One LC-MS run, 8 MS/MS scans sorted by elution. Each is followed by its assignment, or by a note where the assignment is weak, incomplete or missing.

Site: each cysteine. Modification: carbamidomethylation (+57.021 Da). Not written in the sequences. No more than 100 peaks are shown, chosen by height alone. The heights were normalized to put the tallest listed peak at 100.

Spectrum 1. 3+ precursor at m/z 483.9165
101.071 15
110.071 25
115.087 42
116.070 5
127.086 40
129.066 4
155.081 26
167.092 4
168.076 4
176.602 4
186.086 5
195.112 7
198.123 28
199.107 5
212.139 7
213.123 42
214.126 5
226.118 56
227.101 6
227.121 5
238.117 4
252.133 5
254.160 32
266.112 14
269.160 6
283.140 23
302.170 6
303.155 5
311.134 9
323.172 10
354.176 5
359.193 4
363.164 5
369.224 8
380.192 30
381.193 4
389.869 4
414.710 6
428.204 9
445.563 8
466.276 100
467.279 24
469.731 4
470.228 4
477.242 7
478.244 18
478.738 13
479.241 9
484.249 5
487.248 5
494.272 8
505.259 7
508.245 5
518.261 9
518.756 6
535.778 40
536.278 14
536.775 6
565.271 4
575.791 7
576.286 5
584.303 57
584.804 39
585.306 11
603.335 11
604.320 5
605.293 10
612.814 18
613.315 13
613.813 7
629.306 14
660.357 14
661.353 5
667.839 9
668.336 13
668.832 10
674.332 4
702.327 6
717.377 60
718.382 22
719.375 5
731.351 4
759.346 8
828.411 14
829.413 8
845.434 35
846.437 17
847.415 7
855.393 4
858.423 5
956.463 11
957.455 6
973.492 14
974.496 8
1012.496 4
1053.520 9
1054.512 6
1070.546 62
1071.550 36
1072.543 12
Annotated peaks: none
Top hit: unassigned

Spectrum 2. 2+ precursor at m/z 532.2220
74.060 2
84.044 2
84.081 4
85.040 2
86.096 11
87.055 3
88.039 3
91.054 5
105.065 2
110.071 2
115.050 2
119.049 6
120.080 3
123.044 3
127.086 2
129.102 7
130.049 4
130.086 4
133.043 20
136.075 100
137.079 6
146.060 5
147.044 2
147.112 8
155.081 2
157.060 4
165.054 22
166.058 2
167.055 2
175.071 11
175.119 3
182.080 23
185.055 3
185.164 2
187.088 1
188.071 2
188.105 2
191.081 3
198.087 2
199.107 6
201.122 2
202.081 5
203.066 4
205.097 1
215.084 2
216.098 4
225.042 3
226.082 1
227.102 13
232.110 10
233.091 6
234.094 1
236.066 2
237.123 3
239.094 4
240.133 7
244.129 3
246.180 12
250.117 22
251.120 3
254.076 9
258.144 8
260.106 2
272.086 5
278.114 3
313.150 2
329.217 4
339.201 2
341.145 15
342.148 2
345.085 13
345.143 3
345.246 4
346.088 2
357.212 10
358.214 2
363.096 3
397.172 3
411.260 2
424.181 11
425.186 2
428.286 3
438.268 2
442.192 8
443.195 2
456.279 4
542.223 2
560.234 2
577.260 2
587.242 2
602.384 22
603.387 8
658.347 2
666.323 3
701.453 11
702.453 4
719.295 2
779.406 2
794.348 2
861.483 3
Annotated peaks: 182.080 y1 | 345.143 y2 | 560.234 y4 | 278.114 b2 | 719.295 b6 | 542.223 y4-H2O | 260.106 b2-H2O | 87.055 a1 | 250.117 a2 | 341.145 internal PEN | 442.192 internal PENT | 74.060 imm(T) | 84.044 imm(E-H2O) | 136.075 imm(Y) | 137.079 imm(Y)+i | 251.120 a2+i | 342.148 internal PEN+i | 443.195 internal PENT+i
Top hit: NYPENTYY
Match probability: 0.25
Lower-ranked matches: -

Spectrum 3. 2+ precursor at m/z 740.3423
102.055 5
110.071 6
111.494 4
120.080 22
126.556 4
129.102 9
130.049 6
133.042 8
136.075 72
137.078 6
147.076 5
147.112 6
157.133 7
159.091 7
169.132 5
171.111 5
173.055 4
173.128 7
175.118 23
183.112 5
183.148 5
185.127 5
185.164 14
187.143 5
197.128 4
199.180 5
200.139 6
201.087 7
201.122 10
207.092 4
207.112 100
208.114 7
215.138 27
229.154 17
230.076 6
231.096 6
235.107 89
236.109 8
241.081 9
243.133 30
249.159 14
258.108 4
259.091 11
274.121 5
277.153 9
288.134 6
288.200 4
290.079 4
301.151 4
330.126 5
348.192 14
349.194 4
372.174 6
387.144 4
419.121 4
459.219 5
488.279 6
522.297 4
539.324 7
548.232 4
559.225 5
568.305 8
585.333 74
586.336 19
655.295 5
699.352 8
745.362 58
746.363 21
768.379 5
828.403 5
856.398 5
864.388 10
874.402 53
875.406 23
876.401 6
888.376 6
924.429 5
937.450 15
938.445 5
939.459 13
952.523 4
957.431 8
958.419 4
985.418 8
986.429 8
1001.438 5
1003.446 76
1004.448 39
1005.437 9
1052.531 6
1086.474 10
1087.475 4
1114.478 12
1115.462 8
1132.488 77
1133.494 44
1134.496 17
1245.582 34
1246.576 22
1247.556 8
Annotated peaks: 175.118 y1 | 288.200 y2 | 488.279 y4 | 585.333 y5 | 745.362 y6 | 874.402 y7 | 1003.446 y8 | 1132.488 y9 | 1245.582 y10 | 235.107 b2 | 348.192 b3 | 568.305 y5-NH3 | 856.398 y7-H2O | 1114.478 y9-H2O | 1115.462 y9-NH3 | 459.219 b4-H2O | 207.112 a2 | 201.087 internal AT[+27.9949] | 215.138 internal LE-CO | 231.096 internal EE-CO | 241.081 internal EE-H2O | 243.133 internal LE | 249.159 internal YL-CO | 259.091 internal EE | 277.153 internal YL | 290.079 internal EC | 372.174 internal LEE | 419.121 internal EEC | 102.055 imm(E) | 133.042 imm(C(cam)) | 136.075 imm(Y) | 137.078 imm(Y)+i | 208.114 a2+i | 236.109 b2+i | 349.194 b3+i | 586.336 y5+i | 746.363 y6+i | 875.406 y7+i | 1004.448 y8+i | 1133.494 y9+i | 1134.496 y9+2i | 1246.576 y10+i
Top hit: AYLEEECPAT[+27.9949]LR
Match probability: 0.85
Lower-ranked matches: -

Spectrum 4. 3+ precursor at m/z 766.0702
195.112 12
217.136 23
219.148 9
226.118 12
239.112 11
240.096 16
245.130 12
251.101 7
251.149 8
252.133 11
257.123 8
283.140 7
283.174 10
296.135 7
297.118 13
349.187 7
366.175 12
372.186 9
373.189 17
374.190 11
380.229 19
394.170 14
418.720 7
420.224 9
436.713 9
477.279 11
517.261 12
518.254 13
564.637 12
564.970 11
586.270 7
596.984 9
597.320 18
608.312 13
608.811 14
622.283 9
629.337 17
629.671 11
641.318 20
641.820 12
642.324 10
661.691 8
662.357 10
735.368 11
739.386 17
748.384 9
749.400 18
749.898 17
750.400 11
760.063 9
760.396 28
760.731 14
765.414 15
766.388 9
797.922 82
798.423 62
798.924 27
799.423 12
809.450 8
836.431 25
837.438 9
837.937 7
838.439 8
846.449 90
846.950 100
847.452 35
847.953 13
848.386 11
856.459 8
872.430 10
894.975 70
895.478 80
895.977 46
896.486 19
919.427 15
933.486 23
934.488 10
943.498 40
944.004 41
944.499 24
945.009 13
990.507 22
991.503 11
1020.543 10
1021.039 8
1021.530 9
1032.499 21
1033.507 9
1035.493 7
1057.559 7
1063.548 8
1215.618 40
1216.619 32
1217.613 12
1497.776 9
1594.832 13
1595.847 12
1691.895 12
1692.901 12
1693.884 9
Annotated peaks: none
Top hit: unassigned

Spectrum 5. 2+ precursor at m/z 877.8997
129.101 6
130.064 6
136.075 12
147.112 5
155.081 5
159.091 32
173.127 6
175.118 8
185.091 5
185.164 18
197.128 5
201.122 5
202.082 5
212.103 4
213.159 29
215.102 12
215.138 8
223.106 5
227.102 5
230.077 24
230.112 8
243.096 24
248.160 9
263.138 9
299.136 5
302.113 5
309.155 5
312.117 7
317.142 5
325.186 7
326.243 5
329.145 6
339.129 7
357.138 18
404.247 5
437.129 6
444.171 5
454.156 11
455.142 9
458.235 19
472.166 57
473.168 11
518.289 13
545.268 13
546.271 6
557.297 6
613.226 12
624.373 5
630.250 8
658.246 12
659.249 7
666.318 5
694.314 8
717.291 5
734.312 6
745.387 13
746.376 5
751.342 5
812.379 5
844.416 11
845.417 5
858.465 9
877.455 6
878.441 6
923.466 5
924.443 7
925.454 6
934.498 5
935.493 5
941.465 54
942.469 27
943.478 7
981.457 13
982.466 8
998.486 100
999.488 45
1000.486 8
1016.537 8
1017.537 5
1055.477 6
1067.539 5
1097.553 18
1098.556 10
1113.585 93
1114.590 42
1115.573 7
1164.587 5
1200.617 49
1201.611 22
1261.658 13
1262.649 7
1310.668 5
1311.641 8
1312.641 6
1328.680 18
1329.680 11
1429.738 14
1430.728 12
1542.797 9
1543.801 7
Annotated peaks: 147.112 y1 | 248.160 y2 | 404.247 y4 | 518.289 y5 | 844.416 y8 | 941.465 y9 | 998.486 y10 | 1097.553 y11 | 243.096 b2 | 357.138 b3 | 472.166 b4 | 658.246 b5 | 129.101 y1-H2O | 923.466 y9-H2O | 924.443 y9-NH3 | 981.457 y10-NH3 | 339.129 b3-H2O | 454.156 b4-H2O | 455.142 b4-NH3 | 215.102 a2 | 329.145 a3 | 444.171 a4 | 630.250 a5 | 309.155 internal PPN | 159.091 imm(W) | 473.168 b4+i | 659.249 b5+i | 845.417 y8+i | 925.454 y9-NH3+i | 942.469 y9+i | 943.478 y9+2i | 982.466 y10-NH3+i | 999.488 y10+i | 1000.486 y10+2i | 1098.556 y11+i
Top hit: [+27.9949]-DVNDWVGPPNDNGVTK
Match probability: 0.85
Lower-ranked matches: -

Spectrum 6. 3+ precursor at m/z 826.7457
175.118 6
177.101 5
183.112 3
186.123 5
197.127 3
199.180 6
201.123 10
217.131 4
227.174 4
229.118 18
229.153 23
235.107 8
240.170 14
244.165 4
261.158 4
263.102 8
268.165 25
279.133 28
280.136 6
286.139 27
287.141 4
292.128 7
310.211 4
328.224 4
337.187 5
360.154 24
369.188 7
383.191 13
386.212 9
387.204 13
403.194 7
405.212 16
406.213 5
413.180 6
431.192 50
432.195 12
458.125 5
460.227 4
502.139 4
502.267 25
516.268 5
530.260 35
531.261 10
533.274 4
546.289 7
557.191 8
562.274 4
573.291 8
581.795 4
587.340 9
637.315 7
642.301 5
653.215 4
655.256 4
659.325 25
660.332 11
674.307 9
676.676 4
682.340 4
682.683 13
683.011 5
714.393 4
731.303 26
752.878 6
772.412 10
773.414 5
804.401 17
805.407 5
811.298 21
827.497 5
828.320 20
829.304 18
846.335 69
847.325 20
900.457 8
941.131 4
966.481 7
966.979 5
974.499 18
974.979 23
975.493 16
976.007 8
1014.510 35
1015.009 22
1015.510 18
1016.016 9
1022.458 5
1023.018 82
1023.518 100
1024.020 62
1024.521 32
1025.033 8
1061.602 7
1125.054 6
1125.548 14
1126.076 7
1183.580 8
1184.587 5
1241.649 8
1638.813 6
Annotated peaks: 175.118 y1 | 386.212 y3 | 659.325 y5 | 772.412 y6 | 900.457 y7 | 1014.510 y8 | 1241.649 y10 | 974.499 y17(2+) | 1023.018 y18(2+) | 1125.054 y20(2+) | 229.118 b2 | 286.139 b3 | 530.260 b5 | 369.188 y3-NH3 | 642.301 y5-NH3 | 201.123 a2 | 502.267 a5 | 387.204 internal ICL | 287.141 b3+i | 531.261 b5+i | 660.332 y5+i | 773.414 y6+i | 1015.510 y8+i | 1023.518 y18(2+)+i | 1024.020 y18(2+)+2i | 1024.521 y18(2+)+3i | 1125.548 y20(2+)+i
Top hit: LDGFPPGRPSPDNLNQICLPNR with an M+1 precursor
Match probability: 0.35
Lower-ranked matches: LDGFPPGRPSPDN[+0.9840]LNQICLPNR, 0.10
The extra dalton could be deamidation or an isotope peak.

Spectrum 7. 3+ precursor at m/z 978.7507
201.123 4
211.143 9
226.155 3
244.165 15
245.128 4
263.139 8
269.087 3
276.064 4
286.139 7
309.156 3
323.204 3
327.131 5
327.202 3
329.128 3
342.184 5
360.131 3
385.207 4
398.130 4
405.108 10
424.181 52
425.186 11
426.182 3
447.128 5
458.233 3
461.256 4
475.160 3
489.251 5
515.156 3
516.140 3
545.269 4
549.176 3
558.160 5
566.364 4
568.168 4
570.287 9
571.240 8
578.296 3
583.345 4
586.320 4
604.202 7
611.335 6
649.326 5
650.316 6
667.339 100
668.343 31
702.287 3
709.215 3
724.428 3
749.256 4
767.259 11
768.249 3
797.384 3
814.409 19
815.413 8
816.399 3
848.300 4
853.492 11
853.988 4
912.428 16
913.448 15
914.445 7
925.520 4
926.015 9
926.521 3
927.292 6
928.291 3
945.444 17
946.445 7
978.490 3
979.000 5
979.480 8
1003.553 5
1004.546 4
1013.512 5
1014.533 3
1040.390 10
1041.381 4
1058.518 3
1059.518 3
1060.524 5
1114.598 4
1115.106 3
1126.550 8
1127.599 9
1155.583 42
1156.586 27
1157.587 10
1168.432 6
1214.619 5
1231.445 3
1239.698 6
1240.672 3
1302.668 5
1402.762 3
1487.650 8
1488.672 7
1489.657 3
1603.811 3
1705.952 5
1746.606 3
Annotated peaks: 244.165 y2 | 570.287 y5 | 667.339 y6 | 814.409 y7 | 945.444 y8 | 1058.518 y9 | 360.131 b3 | 475.160 b4 | 604.202 b5 | 767.259 b6 | 927.292 b7 | 1040.390 b8 | 1168.432 b9 | 226.155 y2-H2O | 649.326 y6-H2O | 650.316 y6-NH3 | 797.384 y7-NH3 | 749.256 b6-H2O | 309.156 internal PPN | 327.131 internal PND | 405.108 internal CDE | 424.181 internal PPND | 447.128 internal GDNC | 489.251 internal IMFP | 568.168 internal CDEY | 425.186 internal PPND+i | 668.343 y6+i | 815.413 y7+i | 928.291 b7+i | 946.445 y8+i | 1059.518 y9+i | 1060.524 y9+2i
Top hit: AQCDEYCIQGDNCFP[+15.9949]IMFPPNDPK with an M+2 precursor
Match probability: 0.55
Lower-ranked matches: AQCDEYCIQGDNCFPIM[+15.9949]FPPNDPK with an M+2 precursor, 0.30
The site of the modification is ambiguous.

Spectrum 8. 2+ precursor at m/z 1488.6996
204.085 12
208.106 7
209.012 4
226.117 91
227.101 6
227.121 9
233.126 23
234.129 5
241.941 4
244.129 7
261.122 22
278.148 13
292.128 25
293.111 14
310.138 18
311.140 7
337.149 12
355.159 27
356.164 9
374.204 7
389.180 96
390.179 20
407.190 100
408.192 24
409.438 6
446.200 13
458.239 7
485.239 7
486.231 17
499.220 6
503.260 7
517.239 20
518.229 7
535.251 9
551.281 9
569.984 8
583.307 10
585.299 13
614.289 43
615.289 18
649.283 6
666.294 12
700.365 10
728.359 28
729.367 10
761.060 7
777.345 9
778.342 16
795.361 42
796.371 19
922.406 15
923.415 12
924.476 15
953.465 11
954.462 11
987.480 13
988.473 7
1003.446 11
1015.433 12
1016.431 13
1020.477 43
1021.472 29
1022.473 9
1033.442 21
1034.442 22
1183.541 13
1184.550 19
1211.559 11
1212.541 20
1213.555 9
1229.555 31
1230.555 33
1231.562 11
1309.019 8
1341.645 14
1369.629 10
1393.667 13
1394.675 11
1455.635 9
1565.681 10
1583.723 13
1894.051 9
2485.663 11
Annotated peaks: 310.138 y2 | 407.190 y3 | 535.251 y4 | 795.361 y6 | 1020.477 y8 | 1183.541 y9 | 1393.667 y11 | 1033.442 b9 | 1229.555 b11 | 1455.635 b13 | 1583.723 b14 | 292.128 y2-H2O | 293.111 y2-NH3 | 389.180 y3-H2O | 517.239 y4-H2O | 518.229 y4-NH3 | 778.342 y6-NH3 | 1003.446 y8-NH3 | 1015.433 b9-H2O | 1016.431 b9-NH3 | 1211.559 b11-H2O | 1212.541 b11-NH3 | 1565.681 b14-H2O | 337.149 internal PEQ-H2O | 355.159 internal PEQ | 374.204 internal PLY | 446.200 internal GPYQ | 486.231 internal PYQP | 551.281 internal PVPEQ | 585.299 internal PYQPV | 614.289 internal PQPYQ | 728.359 internal PEQPLY | 311.140 y2+i | 356.164 internal PEQ+i | 408.192 y3+i | 615.289 internal PQPYQ+i | 729.367 internal PEQPLY+i | 796.371 y6+i | 1021.472 y8+i | 1022.473 y8+2i | 1034.442 b9+i | 1184.550 y9+i | 1213.555 b11-NH3+i | 1230.555 b11+i | 1231.562 b11+2i | 1394.675 y11+i
Top hit: FGYGYGPYQPVPEQPLYPQPYQPQY
Match probability: 0.90
Lower-ranked matches: -

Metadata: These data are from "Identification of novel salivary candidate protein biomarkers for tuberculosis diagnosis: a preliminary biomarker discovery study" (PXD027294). The material is from Homo sapiens. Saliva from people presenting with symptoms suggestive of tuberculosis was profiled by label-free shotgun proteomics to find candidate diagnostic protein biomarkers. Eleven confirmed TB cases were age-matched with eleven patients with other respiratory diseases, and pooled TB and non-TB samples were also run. Conditions of this sample: material: saliva. Proteins were cut into peptides with trypsin. The spectra come from Q Exactive, and fragmentation was by HCD.